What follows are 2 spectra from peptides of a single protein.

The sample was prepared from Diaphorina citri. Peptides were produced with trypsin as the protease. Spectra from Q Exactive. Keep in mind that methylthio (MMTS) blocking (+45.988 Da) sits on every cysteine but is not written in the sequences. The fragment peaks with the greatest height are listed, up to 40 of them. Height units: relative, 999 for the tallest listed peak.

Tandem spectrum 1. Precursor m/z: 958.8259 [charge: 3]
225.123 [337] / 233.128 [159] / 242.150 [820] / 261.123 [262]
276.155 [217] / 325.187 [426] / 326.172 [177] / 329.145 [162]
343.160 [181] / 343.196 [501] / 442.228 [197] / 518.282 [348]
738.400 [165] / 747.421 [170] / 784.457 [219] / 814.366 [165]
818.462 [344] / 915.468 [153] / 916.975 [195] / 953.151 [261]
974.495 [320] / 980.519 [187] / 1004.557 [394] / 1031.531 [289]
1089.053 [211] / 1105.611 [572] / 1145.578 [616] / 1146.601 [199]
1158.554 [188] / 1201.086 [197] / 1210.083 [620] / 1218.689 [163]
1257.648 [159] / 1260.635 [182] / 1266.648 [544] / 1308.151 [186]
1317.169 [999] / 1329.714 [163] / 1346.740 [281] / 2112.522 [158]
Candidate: IQTIENDLDQTQEQLTSVATKLEEK
Probability: 0.99
Matched peaks: {"y2 +EK": 276.155, "y4 +LE": 518.282, "y6 +TK": 747.421, "y7 +A": 818.462, "y9 +SV": 1004.557, "y10 +T": 1105.611, "y11 +L": 1218.689, "y12 +Q": 1346.740, "y13 2+ +E": 738.400, "y16 2+ +QTQ": 916.975, "y17 2+ +D": 974.495, "y20 2+ +NDL": 1145.578, "y21 2+ +E": 1210.083, "y22 2+ +I": 1266.648, "y23 2+ +T": 1317.169, "b2 +IQ": 242.150, "b3 +T": 343.196, "y12-NH3": 1329.714, "y21-H2O 2+": 1201.086, "y22-H2O 2+": 1257.648, "y23-H2O 2+": 1308.151, "b2-NH3": 225.123, "b3-H2O": 325.187, "b3-NH3": 326.172, "parent-NH3 3+": 953.151, "internal NDL": 343.160}

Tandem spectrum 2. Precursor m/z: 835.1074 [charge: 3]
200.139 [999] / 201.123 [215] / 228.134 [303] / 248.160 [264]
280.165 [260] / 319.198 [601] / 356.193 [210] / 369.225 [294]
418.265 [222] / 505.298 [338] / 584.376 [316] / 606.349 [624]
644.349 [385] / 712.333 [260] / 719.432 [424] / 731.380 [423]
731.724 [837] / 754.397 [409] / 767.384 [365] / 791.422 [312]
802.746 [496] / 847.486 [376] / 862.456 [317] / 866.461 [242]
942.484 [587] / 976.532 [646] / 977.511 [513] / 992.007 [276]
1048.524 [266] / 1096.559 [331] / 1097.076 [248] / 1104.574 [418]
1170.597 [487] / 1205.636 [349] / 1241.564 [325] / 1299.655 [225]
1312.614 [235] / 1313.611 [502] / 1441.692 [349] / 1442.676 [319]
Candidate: KIQTIENDLDQTQEQLTSVATK
Probability: 0.90
Matched peaks: {"y2 +TK": 248.160, "y3 +A": 319.198, "y4 +V": 418.265, "y5 +S": 505.298, "y6 +T": 606.349, "y7 +L": 719.432, "y8 +Q": 847.486, "y9 +E": 976.532, "y11 +TQ": 1205.636, "b5": 584.376, "b8 +END": 942.484, "b10 +LD": 1170.597, "y4-NH3 2+": 201.123}

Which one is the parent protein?
Tropomyosin isoform X4 (LOC103506877, A0A3Q0IN50).

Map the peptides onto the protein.
KIQTIENDLDQTQEQLTSVATK (49-70), IQTIENDLDQTQEQLTSVATKLEEK (50-74).

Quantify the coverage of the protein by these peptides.
Coverage 8% (26/316 residues).